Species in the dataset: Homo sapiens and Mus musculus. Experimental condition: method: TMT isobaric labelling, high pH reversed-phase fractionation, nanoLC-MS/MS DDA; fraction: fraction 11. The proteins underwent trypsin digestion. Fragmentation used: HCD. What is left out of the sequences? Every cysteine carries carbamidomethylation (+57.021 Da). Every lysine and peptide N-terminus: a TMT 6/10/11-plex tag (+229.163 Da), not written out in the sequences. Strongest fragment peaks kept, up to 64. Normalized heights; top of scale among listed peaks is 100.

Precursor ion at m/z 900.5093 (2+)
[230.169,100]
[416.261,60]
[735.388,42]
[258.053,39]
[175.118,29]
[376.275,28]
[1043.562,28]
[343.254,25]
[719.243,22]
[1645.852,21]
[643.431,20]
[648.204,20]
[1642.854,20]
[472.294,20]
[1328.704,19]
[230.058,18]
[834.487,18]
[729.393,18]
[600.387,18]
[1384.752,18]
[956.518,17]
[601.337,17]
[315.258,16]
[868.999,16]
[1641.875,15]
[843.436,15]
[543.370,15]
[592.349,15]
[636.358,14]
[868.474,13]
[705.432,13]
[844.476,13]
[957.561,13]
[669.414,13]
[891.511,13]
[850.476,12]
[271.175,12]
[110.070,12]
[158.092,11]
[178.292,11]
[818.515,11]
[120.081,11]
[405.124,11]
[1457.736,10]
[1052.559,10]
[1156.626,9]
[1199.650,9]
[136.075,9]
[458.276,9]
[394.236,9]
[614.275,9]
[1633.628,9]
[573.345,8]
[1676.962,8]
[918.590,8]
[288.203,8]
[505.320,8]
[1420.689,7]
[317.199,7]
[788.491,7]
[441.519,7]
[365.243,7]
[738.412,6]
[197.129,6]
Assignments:
y1 +R: 175.118
y2 +L: 288.203
y3 +Q: 416.261
y7: 844.476
y8 +L: 957.561
y10 +QN: 1199.650
y11 +E: 1328.704
y12 +E: 1457.736
b1 +L: 343.254
b2 +E: 472.294
b3 +E: 601.337
b4 +Q: 729.393
b5 +N: 843.436
b6 +L: 956.518
b7 +S: 1043.562
b8 +L: 1156.626
b10 +LD: 1384.752
y1-17: 158.092
y2-17: 271.175
a1: 315.258
a3: 573.345
precursor-18^2+: 891.511
intact tag: 230.169
Best candidate: LEEQNLSLLDQLR - 0.99
PTMs: only the fixed ones | Monoisotopic mass: 1798.9992 Da | Bond coverage: 11 of 12 | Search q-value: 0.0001 | Precursor neutral mass: 1799.004 Da | Residues the ladder does not order: L9-D10